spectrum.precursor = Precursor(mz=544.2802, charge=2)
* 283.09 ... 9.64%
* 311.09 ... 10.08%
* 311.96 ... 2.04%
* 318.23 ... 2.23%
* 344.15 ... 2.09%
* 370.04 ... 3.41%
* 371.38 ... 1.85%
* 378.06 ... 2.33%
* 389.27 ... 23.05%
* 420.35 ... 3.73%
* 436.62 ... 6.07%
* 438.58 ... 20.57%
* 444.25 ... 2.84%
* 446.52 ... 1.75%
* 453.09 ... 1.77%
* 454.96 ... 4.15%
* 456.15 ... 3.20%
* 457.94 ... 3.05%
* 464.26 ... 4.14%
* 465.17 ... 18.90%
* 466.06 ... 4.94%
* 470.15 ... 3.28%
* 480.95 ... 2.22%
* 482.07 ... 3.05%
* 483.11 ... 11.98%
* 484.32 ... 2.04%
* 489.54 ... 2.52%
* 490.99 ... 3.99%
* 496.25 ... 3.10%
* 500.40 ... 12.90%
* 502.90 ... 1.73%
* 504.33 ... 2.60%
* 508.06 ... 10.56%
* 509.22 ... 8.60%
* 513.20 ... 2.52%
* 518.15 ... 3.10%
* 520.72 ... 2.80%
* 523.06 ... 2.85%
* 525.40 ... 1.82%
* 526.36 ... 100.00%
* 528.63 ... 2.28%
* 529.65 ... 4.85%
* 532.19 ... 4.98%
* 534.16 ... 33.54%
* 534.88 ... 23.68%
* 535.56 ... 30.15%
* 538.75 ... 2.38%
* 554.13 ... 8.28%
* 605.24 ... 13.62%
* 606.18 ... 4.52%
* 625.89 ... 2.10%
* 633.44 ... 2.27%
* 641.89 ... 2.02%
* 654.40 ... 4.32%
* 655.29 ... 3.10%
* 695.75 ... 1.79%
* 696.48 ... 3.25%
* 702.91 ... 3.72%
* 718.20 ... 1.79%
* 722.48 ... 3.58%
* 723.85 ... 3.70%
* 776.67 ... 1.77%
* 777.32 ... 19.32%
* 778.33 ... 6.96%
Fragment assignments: 534.16 (y4); 605.24 (y5 +A); 283.09 (b3 +(pyro)-QGN); 370.04 (b4 +S); 483.11 (b5 +L); 554.13 (b6 +A); 465.17 (b5-H2O); 535.56 (prec-H2O^2); 606.18 (y5 13C)
Candidates:
* (pyro)-QGNSLAPVYR (prob. 90%)
Mods: cyclisation to pyroglutamate on the N-terminus | Calculated mass: 1086.5458 Da | Share of listed intensity explained: 27% | Bond coverage: 4 of 9 | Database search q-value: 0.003 | Organism: Caenorhabditis elegans | Measured neutral mass: 1086.546 Da

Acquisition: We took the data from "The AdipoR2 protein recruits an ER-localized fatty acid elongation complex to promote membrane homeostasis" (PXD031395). The study's record names Caenorhabditis elegans and Homo sapiens. Anti-HA immunoprecipitation, glycine elution; FASP (worms) or S-Trap (HEK293) trypsin digestion, C18 desalting; nanoLC C18 reversed-phase, data-dependent acquisition on Q Exactive HF (HCD) or Orbitrap Fusion (CID, ion trap); Proteome Discoverer/Mascot search. Sample conditions: material: whole worms; extract: anti-HA immunoprecipitate; method: Orbitrap Fusion, CID ion trap. Digestion of the proteins employed trypsin. Fragmentation was carried out by CID. The fragment scans are low resolution (about ±0.5 m/z).